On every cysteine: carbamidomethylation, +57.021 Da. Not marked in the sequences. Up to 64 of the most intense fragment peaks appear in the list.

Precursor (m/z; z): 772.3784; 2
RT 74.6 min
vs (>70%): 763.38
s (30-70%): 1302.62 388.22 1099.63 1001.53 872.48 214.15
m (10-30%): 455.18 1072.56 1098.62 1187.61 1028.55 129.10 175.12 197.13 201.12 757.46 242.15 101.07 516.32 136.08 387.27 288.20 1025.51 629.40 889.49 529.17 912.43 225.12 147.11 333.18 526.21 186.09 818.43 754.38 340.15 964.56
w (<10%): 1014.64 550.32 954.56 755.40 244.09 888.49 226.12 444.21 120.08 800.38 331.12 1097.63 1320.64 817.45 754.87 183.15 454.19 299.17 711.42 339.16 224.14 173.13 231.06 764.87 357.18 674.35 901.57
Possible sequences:
  QLDDAEDQLEVLR: high, 90%
Elemental formula: C64H106N18O26; Theoretical neutral mass: 1542.7526 Da; Mass error: -6.7 ppm; Bonds covered: 11 of 12; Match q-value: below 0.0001; Residues the ladder does not order: Q1-L2
Explained peaks: 101.07 = a1, 175.12 = y1, 214.15 = a2, 224.14 = b2-H2O, 225.12 = b2-NH3, 231.06 = DD internal, 242.15 = b2, 244.09 = DQ internal, 288.20 = y2, 339.16 = b3-H2O, 340.15 = b3-NH3, 357.18 = b3, 387.27 = y3, 455.18 = b4-NH3, 516.32 = y4, 526.21 = b5-NH3, 629.40 = y5, 757.46 = y6, 763.38 = precursor-H2O 2+, 872.48 = y7, 1001.53 = y8, 1072.56 = y9, 1302.62 = y11

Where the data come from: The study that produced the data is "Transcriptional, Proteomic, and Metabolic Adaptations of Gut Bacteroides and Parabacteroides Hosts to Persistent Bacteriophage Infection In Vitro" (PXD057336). Peptides were generated by digestion with trypsin. Recorded with HCD fragmentation (instrument: Orbitrap Exploris 480).